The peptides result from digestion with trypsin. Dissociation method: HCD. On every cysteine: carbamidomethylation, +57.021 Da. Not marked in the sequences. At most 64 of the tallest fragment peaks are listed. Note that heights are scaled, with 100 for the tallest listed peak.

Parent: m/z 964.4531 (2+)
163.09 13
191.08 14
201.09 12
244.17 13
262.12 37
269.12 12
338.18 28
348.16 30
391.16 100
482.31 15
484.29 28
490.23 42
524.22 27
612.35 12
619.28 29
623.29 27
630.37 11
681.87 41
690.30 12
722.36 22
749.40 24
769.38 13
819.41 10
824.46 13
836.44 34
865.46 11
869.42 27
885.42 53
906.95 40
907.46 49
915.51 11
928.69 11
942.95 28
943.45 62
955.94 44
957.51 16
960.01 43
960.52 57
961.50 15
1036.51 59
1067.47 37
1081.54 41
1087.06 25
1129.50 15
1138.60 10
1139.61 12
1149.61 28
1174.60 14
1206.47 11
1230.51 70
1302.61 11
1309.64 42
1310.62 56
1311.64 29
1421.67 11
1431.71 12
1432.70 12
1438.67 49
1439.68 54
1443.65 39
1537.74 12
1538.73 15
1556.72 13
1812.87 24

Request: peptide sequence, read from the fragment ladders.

The precursor, m/z 964.4531 with charge state 2+, has neutral mass 1926.892 Da.

y-ion ladder, read starting at the C-terminus, from H2O plus a proton (19.018):
y? 484.29: +465.27 = an open gap
y? 612.35: +128.06 = Q
y? 749.40: +137.05 = H
y? 836.44: +87.04 = S
y? 1036.51: +200.07 = tentatively A + E, order unknown
y? 1149.61: +113.10 = L/I
y? 1309.64: +160.03 = C(+57.02)
y? 1438.67: +129.03 = E
y? 1537.74: +99.07 = V
MH+ exceeds the last y ion by 390.16, corresponding to an open gap

b ladder, starting at 1.007 for a proton, read from the N-terminus:
b1 191.08: +190.07 = F with the terminal +43.01
b2 262.12: +71.04 = A
b3 391.16: +129.04 = E
b4 490.23: +99.07 = V
b5 619.28: +129.05 = E

Reading, N- to C-terminus: [+43.0058]-FAEVECL<gap 200.07>SHQ<gap 465.27> (unresolved stretches are given as masses). Mass does not tell L from I, so L stands for either.

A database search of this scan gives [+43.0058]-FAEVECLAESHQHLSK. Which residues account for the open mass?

AE accounts for the 200.07 gap (calc. 200.080).
HLSK accounts for the 465.27 gap (calc. 465.270).
The whole peptide comes to 1926.889 Da, against 1926.892 measured.

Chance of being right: 0.99
Fragment ions: a1 at 163.09 | b1 at 191.08 | b2 at 262.12 | int. HLS at 338.18 | b3 at 391.16 | y4 at 484.29 | b4 at 490.23 | y5 at 612.35 | b5 at 619.28 | y6 at 749.40 | y13^2 at 769.38 | y7-NH3 at 819.41 | y7 at 836.44 | y15^2 at 869.42 | prec-NH3^2 at 955.94 | y9 at 1036.51 | y10 at 1149.61 | y11 at 1309.64 | y12-NH3 at 1421.67 | y12 at 1438.67 | y12 iso1 at 1439.68 | y13 at 1537.74 | y13 iso1 at 1538.73
Probable second peptide in the scan: NNASHVVYPVPGNLEEEEWVRPVMK, charge 3, m/z 965.15; its peaks: b5 at 524.22 | b6 at 623.29 | y5 at 630.37 | b7 at 722.36 | b8 at 885.42 | b10 at 1081.54